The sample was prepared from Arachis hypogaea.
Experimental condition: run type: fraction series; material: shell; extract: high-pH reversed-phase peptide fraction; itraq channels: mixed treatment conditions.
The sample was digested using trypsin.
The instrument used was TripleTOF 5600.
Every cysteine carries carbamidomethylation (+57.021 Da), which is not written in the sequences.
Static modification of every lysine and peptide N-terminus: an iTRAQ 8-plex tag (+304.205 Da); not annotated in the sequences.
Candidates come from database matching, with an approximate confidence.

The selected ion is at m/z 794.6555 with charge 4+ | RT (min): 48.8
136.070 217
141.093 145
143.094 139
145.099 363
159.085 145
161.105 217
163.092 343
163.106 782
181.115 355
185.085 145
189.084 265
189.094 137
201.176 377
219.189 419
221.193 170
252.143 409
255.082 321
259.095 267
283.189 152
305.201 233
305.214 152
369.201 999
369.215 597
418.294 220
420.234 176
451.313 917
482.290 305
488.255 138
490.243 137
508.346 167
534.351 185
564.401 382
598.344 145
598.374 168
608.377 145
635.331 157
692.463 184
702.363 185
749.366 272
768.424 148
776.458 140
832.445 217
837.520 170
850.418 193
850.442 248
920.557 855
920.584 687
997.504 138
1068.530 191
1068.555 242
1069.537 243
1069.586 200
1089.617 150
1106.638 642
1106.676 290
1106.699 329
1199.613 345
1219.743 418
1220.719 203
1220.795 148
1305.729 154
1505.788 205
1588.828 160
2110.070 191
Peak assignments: 451.313 = y1+ | 598.344 = y2+ | 420.234 = b1+ | 635.331 = b3+ | 749.366 = b4+ | 850.418 = b5+ | 997.504 = b6+ | 1068.530 = b7+ | 534.351 = y2-CH4SO+ | 1069.537 = b7+ 13C
Candidate: DSQNTFAMLTTFNEVDMTNLM[Oxidation]K
ID confidence: leaning